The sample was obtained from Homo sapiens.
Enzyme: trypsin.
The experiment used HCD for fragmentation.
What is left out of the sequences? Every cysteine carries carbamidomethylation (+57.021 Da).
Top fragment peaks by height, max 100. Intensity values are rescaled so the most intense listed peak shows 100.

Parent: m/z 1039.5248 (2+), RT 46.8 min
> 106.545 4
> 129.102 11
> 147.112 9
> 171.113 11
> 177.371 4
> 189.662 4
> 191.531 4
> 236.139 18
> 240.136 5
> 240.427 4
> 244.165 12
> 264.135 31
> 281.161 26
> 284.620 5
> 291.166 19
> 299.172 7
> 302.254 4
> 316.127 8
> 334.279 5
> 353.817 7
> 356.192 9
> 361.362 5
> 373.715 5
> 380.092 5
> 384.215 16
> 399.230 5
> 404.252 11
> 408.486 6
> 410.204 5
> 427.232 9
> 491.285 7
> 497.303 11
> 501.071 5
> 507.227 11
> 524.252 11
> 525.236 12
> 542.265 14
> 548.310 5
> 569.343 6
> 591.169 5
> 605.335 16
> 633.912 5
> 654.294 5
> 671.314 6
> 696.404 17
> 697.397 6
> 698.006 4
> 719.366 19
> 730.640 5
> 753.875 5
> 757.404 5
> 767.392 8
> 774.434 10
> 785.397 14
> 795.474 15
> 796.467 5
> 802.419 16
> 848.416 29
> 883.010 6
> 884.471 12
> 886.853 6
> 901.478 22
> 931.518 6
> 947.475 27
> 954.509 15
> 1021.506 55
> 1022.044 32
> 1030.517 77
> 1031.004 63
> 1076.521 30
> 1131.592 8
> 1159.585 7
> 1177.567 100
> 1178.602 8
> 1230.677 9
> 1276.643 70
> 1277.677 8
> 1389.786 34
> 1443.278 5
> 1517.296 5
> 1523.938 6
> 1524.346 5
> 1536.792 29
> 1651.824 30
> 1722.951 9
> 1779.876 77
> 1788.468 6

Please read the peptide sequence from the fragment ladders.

In neutral form, the 2+ precursor at m/z 1039.5248 has a mass of 2077.035 Da.

y series, read from the C-terminus, starting from water plus a proton (19.018):
y1 147.112: +128.094 = K
y3 291.166: +144.054 = a gap (could be G + S, in either order)
y4 404.252: +113.086 = L/I
y5 491.285: +87.033 = S
y6 548.310: +57.025 = G
y7 605.335: +57.025 = G
y8 719.366: +114.031 = N
y9 848.416: +129.050 = E
y10 947.475: +99.059 = V
y11 1076.521: +129.046 = E
y12 1177.567: +101.046 = T
y13 1276.643: +99.076 = V
y15 1536.792: +260.149 = a gap (could be F + L/I, in either order)
y16 1651.824: +115.032 = D
y 1779.876: +128.052 = a gap (could be Q, or A + G, in either order)
Beyond the last y ion, up to the whole peptide (MH+): 298.17 = a stretch that the mass alone does not identify

For the b series, read from the N-terminus and start from a proton (1.007):
b 299.172: +298.165 = a stretch that the mass alone does not identify
b 356.192: +57.020 = G
b 427.232: +71.040 = A
b 542.265: +115.033 = D
b 802.419: +260.154 = a gap (could be F + L/I, in either order)
b 901.478: +99.059 = V

These steps get as far as <298.165>GAD<260.154>VTEVENGGSL<144.054>K, leaving the gaps open. Mass does not tell L from I, so L stands for either.

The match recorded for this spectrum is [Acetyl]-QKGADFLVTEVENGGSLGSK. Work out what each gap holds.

298.165 = [Acetyl]-QK (calculated 298.164)
260.154 = FL (calculated 260.152)
144.054 = GS (calculated 144.053)
The peptide's calculated mass is 2077.033 Da.

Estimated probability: 0.95
Assignments:
* 147.112 = y1
* 291.166 = y3
* 404.252 = y4
* 491.285 = y5
* 548.310 = y6
* 605.335 = y7
* 719.366 = y8
* 848.416 = y9
* 947.475 = y10
* 1076.521 = y11
* 1177.567 = y12
* 1276.643 = y13
* 1536.792 = y15
* 1651.824 = y16
* 1779.876 = y18
* 299.172 = b2
* 356.192 = b3
* 427.232 = b4
* 542.265 = b5
* 802.419 = b7
* 901.478 = b8
* 129.102 = y1-H2O
* 281.161 = b2-H2O
* 410.204 = b4-NH3
* 524.252 = b5-H2O
* 525.236 = b5-NH3
* 671.314 = b6-H2O
* 785.397 = b7-NH3
* 1030.517 = prec-H2O++
* 1031.004 = prec-NH3++
* 171.113 = LG internal
* 316.127 = NGGS internal